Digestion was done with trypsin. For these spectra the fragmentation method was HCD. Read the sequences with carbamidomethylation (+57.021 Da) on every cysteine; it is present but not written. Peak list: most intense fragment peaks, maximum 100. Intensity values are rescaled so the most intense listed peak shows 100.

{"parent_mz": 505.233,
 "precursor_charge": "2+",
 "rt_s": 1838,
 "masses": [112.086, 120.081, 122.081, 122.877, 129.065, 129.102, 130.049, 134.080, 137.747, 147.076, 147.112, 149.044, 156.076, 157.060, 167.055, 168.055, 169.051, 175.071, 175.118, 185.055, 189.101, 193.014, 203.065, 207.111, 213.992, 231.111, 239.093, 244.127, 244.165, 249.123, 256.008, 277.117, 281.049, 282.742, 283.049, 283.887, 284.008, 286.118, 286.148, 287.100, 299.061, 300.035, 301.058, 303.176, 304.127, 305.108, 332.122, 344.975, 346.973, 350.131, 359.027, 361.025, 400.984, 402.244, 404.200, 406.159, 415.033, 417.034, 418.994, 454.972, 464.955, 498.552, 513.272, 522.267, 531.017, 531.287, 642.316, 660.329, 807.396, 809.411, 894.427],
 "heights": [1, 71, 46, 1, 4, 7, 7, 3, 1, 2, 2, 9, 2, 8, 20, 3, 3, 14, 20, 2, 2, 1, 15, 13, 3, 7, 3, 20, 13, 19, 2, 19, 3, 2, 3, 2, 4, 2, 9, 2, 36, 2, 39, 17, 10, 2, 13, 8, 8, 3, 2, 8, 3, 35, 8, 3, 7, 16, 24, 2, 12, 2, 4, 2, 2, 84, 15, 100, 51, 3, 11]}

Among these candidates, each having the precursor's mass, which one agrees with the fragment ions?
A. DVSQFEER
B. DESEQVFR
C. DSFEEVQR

Which one? C, DSFEEVQR.

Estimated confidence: 99%
Interpreted peaks:
m/z 660.33: y5
m/z 531.29: y4
m/z 120.08: immonium F
m/z 807.40: y6
m/z 402.24: y3
m/z 175.12: y1
m/z 277.12: internal FE
m/z 249.12: internal FE-CO
m/z 303.18: y2
m/z 642.32: y5-H2O
m/z 203.07: b2
m/z 175.07: a2
m/z 332.12: b3-H2O
m/z 894.43: y7
m/z 286.15: y2-NH3
m/z 404.20: y6++
m/z 513.27: y4-H2O
m/z 406.16: internal FEE
m/z 350.13: b3
m/z 185.06: b2-H2O
m/z 112.09: immonium R-NH3